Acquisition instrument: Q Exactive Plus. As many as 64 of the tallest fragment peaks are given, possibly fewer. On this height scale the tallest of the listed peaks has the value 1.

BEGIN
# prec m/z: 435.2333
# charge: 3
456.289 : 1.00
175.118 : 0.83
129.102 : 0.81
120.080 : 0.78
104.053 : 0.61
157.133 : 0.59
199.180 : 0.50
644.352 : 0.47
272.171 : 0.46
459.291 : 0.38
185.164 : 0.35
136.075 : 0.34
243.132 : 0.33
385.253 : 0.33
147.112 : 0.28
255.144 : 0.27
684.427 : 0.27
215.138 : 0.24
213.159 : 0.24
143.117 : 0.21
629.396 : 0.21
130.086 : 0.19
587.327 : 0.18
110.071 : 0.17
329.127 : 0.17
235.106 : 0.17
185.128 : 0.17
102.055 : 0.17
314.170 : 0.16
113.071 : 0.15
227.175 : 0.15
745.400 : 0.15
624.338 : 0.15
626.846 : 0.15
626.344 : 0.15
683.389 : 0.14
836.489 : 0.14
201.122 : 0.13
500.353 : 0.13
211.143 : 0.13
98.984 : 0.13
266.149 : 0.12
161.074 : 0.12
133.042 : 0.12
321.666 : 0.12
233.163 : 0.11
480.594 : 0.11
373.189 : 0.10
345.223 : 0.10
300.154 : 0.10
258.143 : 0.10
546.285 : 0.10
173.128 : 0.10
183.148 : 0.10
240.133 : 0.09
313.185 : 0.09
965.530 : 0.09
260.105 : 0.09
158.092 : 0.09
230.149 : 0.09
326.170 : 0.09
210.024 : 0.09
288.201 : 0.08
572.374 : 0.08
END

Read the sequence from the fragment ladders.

The precursor ion at m/z 435.2333 carries charge 3+, so its neutral mass is 1302.678 Da.

y series, C-terminal end first, starting from the mass of water plus a proton (19.018):
y1 175.118: +156.100 = R
y2 272.171: +97.053 = P
y3 385.253: +113.082 = L/I
y4 456.289: +71.036 = A
y5 587.327: +131.038 = M
y6 644.352: +57.025 = G
y7 745.400: +101.048 = T
Intact peptide (MH+) less the final y ion: 558.29 = a gap, left open

b series, N-terminal residue first, counted from a proton (1.007):
b2 213.159: +212.152 = tentatively L/I + V, order unknown
b3 373.189: +160.030 = C(+57.02)

Across the two ladders, b 373.189 to the complement of y 745.400: 186.10 = tentatively S + V, order unknown

Sequence with mass gaps: [212.152]C[Carbamidomethyl][186.10]TGMALPR. Any L could be I.

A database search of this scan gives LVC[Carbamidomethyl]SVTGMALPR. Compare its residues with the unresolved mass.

Gap 212.152 -> LV (212.152)
Gap 186.10 -> SV (186.100)
Peptide mass: 1302.679 Da (calculated).

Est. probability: 0.99
Peaks accounted for: 456.289 y4 | 175.118 y1 | 104.053 imm(M) | 644.352 y6 | 272.171 y2 | 185.164 a2 | 385.253 y3 | 255.144 y2-NH3 | 213.159 b2 | 587.327 y5 | 314.170 y6-NH3++ | 745.400 y7 | 133.042 imm(C(cam)) | 373.189 b3 | 258.143 internal VTG | 240.133 internal VTG-H2O | 260.105 internal GMA | 158.092 y1-NH3